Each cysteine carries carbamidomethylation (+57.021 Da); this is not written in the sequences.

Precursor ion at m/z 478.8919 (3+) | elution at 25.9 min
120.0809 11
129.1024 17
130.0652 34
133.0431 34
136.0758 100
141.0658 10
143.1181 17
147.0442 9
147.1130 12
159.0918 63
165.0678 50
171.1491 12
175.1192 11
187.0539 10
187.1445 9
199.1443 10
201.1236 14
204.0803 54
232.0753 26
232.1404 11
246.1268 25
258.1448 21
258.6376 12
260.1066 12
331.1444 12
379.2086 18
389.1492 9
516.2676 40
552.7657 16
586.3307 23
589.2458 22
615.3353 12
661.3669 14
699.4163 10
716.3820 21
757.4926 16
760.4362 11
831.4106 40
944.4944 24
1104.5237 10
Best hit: CAVCLDTVHFGR (confidence 99%)
Chemical formula: C60H95N19O18S2
Theoretical neutral mass: 1433.6544 Da
Explained intensity: 44%
Bonds covered: 10 of 11
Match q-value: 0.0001
Protein: Citron Rho-interacting kinase (CIT, O14578)
Residues: 1376-1387
Organism: Homo sapiens
Neutral mass: 1433.654 Da
Order not shown by the fragments: C1-A2
Identified fragments:
120.0809 11 imm F
129.1024 17 ?
130.0652 34 ?
133.0431 34 a(1)
136.0758 100 ?
141.0658 10 ?
143.1181 17 ?
147.0442 9 ?
147.1130 12 ?
159.0918 63 ?
165.0678 50 ?
171.1491 12 ?
175.1192 11 y(1)
187.0539 10 ?
187.1445 9 ?
199.1443 10 ?
201.1236 14 internal-TV
204.0803 54 a(2)
232.0753 26 b(2)
232.1404 11 y(2)
246.1268 25 ?
258.1448 21 ?
258.6376 12 y(4) 2+
260.1066 12 internal-VC
331.1444 12 b(3)
379.2086 18 y(3)
389.1492 9 internal-CLD
516.2676 40 y(4)
552.7657 16 y(9) 2+
586.3307 23 ?
589.2458 22 ?
615.3353 12 y(5)
661.3669 14 ?
699.4163 10 ?
716.3820 21 y(6)
757.4926 16 ?
760.4362 11 ?
831.4106 40 y(7)
944.4944 24 y(8)
1104.5237 10 y(9)

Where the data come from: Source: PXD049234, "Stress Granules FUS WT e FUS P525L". This one is from Homo sapiens. Sample conditions: material: stress granule immunoprecipitate; genotype: FUS wild type; treatment: anti-GFP pull-down (GFP-G3BP1); stress: sodium arsenite 0.5 mM. The protease used was trypsin. Note that the data were acquired on Orbitrap Exploris 480 with HCD fragmentation.